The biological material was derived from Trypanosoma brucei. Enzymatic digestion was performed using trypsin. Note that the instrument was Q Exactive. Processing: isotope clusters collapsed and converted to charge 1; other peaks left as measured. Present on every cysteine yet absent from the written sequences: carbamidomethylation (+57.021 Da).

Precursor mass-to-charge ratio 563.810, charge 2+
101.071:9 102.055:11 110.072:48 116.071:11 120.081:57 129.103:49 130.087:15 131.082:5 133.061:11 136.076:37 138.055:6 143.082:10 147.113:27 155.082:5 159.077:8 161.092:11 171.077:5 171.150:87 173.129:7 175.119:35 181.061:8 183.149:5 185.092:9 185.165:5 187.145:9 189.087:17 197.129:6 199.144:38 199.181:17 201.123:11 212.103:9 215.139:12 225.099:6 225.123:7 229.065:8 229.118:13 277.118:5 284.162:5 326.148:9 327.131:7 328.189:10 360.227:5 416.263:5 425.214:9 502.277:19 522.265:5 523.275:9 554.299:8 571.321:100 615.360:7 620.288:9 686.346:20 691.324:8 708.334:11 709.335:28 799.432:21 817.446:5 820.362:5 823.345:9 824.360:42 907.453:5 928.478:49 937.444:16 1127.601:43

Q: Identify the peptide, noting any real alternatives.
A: VVELDPNNVK
Chance of being right: 0.99
Other contenders: none

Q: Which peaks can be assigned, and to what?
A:
y5: 571.321
a2: 171.150
y8: 928.478
y1-H2O: 129.103
b2: 199.144
y1: 147.113
y7: 799.432
y6: 686.346
y1-NH3: 130.087
Imm-E: 102.055
b3: 328.189
int. PNN: 326.148
int. PNNV: 425.214
y5-NH3: 554.299
int. DPN: 327.131
y3: 360.227

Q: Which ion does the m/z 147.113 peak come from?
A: For m/z 147.113, the assignment is y1: the last residue (K), charge 1+.

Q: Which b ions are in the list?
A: b2 and b3.

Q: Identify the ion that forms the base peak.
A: Ion: y5. m/z: 571.321. Corresponds to the last 5 residues (PNNVK), charge 1+.